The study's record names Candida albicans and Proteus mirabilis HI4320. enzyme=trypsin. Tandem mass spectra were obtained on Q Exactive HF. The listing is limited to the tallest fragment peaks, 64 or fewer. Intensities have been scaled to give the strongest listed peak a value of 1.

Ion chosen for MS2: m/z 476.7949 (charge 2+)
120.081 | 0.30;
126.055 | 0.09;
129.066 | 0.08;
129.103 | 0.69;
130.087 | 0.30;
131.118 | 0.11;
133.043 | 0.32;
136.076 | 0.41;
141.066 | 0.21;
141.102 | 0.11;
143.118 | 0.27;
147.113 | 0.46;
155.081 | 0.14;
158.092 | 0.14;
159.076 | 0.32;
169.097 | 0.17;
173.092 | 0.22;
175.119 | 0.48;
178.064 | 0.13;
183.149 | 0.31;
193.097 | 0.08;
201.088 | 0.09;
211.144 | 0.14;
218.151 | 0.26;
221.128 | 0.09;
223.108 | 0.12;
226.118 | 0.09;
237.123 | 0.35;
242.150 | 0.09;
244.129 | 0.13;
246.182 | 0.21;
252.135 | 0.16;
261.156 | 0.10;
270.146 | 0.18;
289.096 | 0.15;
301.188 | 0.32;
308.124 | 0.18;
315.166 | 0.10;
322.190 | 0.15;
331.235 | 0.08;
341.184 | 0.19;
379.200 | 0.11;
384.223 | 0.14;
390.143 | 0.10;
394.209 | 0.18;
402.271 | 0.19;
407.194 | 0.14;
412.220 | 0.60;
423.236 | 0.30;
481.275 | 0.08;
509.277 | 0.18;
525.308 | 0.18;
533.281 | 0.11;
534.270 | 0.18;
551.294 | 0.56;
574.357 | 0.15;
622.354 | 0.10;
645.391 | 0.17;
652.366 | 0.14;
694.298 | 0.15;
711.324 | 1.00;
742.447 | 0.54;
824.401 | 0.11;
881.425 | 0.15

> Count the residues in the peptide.
The peptide has 10 residues.

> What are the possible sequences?
1. IPPATAAIAK 99%

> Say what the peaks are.
- 129.103: y1-H2O+
- 130.087: y1-NH3+
- 147.113: y1+
- 183.149: a2+
- 211.144: b2+
- 218.151: y2+
- 331.235: y3+
- 402.271: y4+
- 574.357: y6+
- 622.354: b7+
- 645.391: y7+
- 742.447: y8+

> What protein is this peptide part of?
Nickel/di-oligopepetide ABC transporter, substrate-binding protein (yntA, B4EXB5, Proteus mirabilis), residues 232 to 241.

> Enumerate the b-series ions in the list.
b2 and b7.

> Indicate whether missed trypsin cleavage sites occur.
No missed sites.